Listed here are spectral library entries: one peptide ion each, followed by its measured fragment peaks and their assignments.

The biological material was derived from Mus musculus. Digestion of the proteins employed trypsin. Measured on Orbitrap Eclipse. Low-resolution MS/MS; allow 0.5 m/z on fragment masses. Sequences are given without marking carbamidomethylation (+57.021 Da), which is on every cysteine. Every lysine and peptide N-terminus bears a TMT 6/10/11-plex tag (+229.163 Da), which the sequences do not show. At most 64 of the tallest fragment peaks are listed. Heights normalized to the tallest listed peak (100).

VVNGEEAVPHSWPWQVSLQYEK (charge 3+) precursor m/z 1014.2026
204.1 6
207.2 25
217.2 8
225.2 7
230.2 52
231.2 6
235.2 77
236.2 9
256.2 17
260.2 10
284.2 21
301.3 23 a1
304.2 10
315.2 6
322.2 12
329.3 35 b1
330.3 10
365.0 10 b5++
376.3 25 y1
377.2 7 y1 iso1
412.3 30
413.3 7
421.2 6
428.4 25 b2
429.6 23
464.7 6
505.4 16 y2
506.3 6 y2 iso1
511.3 9
542.4 14 b3
599.4 12 b4
600.4 6 b4 iso1
631.6 7 b10++
668.4 24 y3
669.3 6 y3 iso1
675.0 9 b11++
700.4 9 a5
728.4 32 b5
729.4 14 b5 iso1
779.4 8 y4-NH3
796.4 14 y4
797.4 10
829.5 14 a6
830.4 6
857.5 68 b6
858.5 32 b6 iso1
900.5 13 a7 or b14-H2O++
901.6 10
909.6 10 y5
910.5 8
911.4 7
928.5 100 b7
929.5 49 b7 iso1
930.5 11
996.5 24 y6
997.5 14 y6 iso1
999.5 13 a8
1000.6 7
1027.6 75 b8
1028.6 43 b8 iso1
1029.5 11
1095.6 12 y7
1096.6 7 y7 iso1
1223.8 6 y8
Confidence: very high, 99%

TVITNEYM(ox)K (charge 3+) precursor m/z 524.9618
202.0 3
216.2 13
217.0 2
219.2 3
221.0 2
222.1 2
226.1 8
227.1 4
229.2 3
230.2 86
231.1 10
244.1 7
247.1 8
248.1 25
249.1 3
303.2 7 a1
311.8 10
313.6 16
331.3 32 b1
343.9 17 y3++
365.3 12
367.3 11
376.3 93 y1
377.2 15 y1 iso1
402.3 17 a2
430.3 96 b2
431.3 20 b2 iso1
432.3 12
459.4 100
460.5 22
508.4 15
515.5 16
543.4 93 b3
544.5 21 b3 iso1
600.4 9
608.4 6
622.4 37
623.5 11
626.5 29
627.6 9
644.4 41 b4
686.3 20 y3
687.5 10 y3 iso1
709.3 13
710.1 14
717.1 10
740.4 11 b5-H2O
751.4 8
758.4 33 b5
759.3 18 b5 iso1
760.4 5
797.4 4 y4-H2O
815.4 3 y4
819.3 3
836.5 4
859.5 13
860.5 5
869.4 4 b6-H2O
870.5 6 b6-NH3
887.5 42 b6
888.5 16 b6 iso1
893.6 3
1005.6 4
1033.6 3 b7-NH3
Confidence: high, 90%
Lower-ranked matches: TIVTNEYM(ox)K (very low, 5%)

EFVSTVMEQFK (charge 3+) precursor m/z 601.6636
203.1 3
230.2 34
231.2 12
233.2 9
240.1 9
241.1 3
248.3 4
258.0 5
261.1 13
262.1 5
303.3 7
317.2 14
331.3 6 a1
337.8 7
359.2 17 b1
376.3 93 y1
377.4 11 y1 iso1
379.3 20
388.3 13 b5-H2O++
389.1 7
414.9 9
433.2 3
437.9 8 b6-H2O++
446.9 3 b6++
473.4 7
478.4 6 a2
506.3 42 b2
507.3 6 b2 iso1
522.5 8
523.4 100 y2
524.4 19 y2 iso1
548.3 4
573.4 6
577.3 7
605.4 34 b3
606.4 8 b3 iso1
634.6 36
651.4 43 y3
652.5 14 y3 iso1
674.3 21 b4-H2O
675.3 7 b4-H2O iso1
692.6 42 b4
710.4 4
749.5 12
762.5 12 y4-H2O
775.4 65 b5-H2O
776.5 36 b5-H2O iso1
780.4 29 y4
781.3 11 y4 iso1
793.4 70 b5
794.4 27 b5 iso1
848.5 6
864.4 12
874.4 26 b6-H2O
875.4 11 b6-H2O iso1
892.5 49 b6
893.4 20 b6 iso1
894.4 6
911.5 19 y5
912.4 9 y5 iso1
1023.5 16 b7
1024.5 5 b7 iso1
1152.5 6 b8
1153.5 3 b8 iso1
Confidence: very high, 99%

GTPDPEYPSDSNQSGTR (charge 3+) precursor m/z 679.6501
227.2 13
230.2 7
272.2 3
287.2 4 b1
289.3 5
300.2 4
301.1 3
333.3 4 y3
344.3 4
349.5 5
360.3 8 a2
387.0 4
388.3 20 b2
389.3 6 b2 iso1
420.3 7 y4
421.3 3 y4 iso1
502.4 3
504.2 4
515.3 7
516.3 5
525.1 13 y10++
528.4 3
548.3 4 y5
582.6 4
600.3 76 b4
601.4 27 b4 iso1
602.4 5
639.0 3
648.1 100
662.4 6 y6
663.4 2 y6 iso1
672.5 3
697.4 4 b5
698.3 2
749.4 20 y7
750.4 9 y7 iso1
780.3 7
798.4 15 a6
799.4 9
826.5 45 b6
827.4 23 b6 iso1
828.4 5
864.4 12 y8
865.4 5 y8 iso1
920.4 5
933.4 3 y9-H2O
951.4 28 y9
952.4 17 y9 iso1
953.3 7
961.5 9 a7
962.4 6
989.4 7 b7
1030.4 6
1031.4 6 y10-NH3
1048.5 49 y10
1049.5 32 y10 iso1
1050.5 7
1120.5 3
1137.5 5
1138.6 4
1139.6 3
1140.5 5
1211.5 4 y11
1212.5 4
Confidence: very high, 99%

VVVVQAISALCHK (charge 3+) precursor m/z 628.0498
228.2 12
230.3 51
231.2 6
248.2 9
254.2 14
257.2 31 y2++
272.2 8
301.2 10 a1
313.7 42
315.3 7
329.1 30
337.2 26 y3++
343.4 15
376.4 78 y1
377.9 73 b5++
393.7 17 y4++
399.2 10
400.1 13
413.5 62 b6++
428.4 34 b2
429.4 12 b2 iso1
470.0 12 b7++
472.5 13
473.3 20
504.3 15 b8-H2O++
513.4 89 y2
514.3 15 y2 iso1
527.4 100 b3
528.5 15 b3 iso1
529.5 16 y7++
539.5 9
591.7 11
598.7 8
603.5 7
622.3 17 parent-H2O+++
660.5 19
661.5 12
672.4 7
673.5 82 y3
674.5 15 y3 iso1
686.3 6
754.5 66 b5
755.7 25 b5 iso1
785.4 9
786.5 39 y4
787.5 13 y4 iso1
797.5 14
825.6 87 b6
826.6 41 b6 iso1
857.6 27 y5
862.6 6
863.4 11
864.9 7
938.6 17 b7
939.6 7 b7 iso1
944.5 54 y6
945.5 22 y6 iso1
1025.6 9 b8
1026.7 6 b8 iso1
1057.7 13 y7
1078.7 12 b9-H2O
1079.9 11 b9-H2O iso1
1128.6 8 y8
1129.6 6 y8 iso1
Confidence: very high, 99%